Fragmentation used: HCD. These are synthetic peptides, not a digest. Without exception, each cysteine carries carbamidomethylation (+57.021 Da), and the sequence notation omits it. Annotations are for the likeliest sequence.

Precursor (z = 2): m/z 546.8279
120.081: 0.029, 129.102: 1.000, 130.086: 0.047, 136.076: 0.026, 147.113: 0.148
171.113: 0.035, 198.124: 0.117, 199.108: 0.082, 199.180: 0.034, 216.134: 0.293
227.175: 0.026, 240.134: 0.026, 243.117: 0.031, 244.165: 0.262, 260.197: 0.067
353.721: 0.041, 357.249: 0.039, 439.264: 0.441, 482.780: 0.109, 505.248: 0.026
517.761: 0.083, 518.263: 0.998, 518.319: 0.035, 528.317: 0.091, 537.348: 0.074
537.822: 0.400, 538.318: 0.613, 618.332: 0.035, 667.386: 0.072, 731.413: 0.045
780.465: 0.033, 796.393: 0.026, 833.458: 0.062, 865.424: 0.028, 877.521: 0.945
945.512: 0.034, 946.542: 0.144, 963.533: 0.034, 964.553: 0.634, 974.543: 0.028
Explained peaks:
y1-18	129.10
y1-17	130.09
imm. Y	136.08
y1	147.11
b2-18	198.12
b2-17	199.11
int. LL-28	199.18
b2	216.13
int. LL	227.18
y2	260.20
y7^2	439.26
y8^2	482.78
int. PLYM	505.25
prec-18^2	537.82
prec-17^2	538.32
int. PLYML	618.33
y5	667.39
int. PLYMLL	731.41
y6	780.47
b7	833.46
y7	877.52
b8	946.54
y8	964.55
Interpretation: KSPLYMLLK (very strong, 99%)
Modified residues: none
Chemical formula: C52H89N11O12S
Cleavages seen: 6 of 8
Measured neutral mass: 1091.641 Da